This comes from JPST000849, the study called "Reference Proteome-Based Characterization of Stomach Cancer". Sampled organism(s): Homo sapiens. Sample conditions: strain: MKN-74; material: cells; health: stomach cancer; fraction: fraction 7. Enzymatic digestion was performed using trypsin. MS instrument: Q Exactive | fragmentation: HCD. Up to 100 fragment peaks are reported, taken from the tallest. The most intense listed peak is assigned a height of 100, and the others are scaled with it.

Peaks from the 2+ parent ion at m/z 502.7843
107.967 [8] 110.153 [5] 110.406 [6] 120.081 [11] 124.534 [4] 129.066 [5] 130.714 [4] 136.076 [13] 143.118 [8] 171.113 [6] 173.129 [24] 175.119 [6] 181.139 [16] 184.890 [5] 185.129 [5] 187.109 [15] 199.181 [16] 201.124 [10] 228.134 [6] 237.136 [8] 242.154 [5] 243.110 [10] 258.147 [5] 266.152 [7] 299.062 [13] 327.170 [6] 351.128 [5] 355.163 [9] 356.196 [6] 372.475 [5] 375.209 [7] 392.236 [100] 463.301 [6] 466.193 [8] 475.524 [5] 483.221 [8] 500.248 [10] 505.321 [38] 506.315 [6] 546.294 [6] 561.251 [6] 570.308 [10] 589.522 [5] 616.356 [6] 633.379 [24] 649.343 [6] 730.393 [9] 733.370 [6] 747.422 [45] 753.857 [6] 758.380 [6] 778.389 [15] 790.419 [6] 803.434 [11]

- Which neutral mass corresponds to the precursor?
  Mass (neutral) 1003.554 Da, computed as (m/z − 1.00728) × 2.

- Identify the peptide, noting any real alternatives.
  SGLNQIPNR[Label:13C(6)]
How sure: 0.99

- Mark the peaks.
  143.118 = internal GL-CO, 171.113 = internal GL, 181.139 = y1, 228.134 = internal LN, 243.110 = internal NQ, 258.147 = b3, 355.163 = b4-NH3, 356.196 = internal LNQ, 375.209 = y3-NH3, 392.236 = y3, 483.221 = b5-NH3, 500.248 = b5, 505.321 = y4, 616.356 = y5-NH3, 633.379 = y5, 730.393 = y6-NH3, 747.422 = y6

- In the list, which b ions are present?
  b3 and b5.

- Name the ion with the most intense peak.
  Peak at m/z 392.236, assigned y3: the last 3 residues (PNR), charge 1+.

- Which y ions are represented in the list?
  y1, y3, y4, y5 and y6.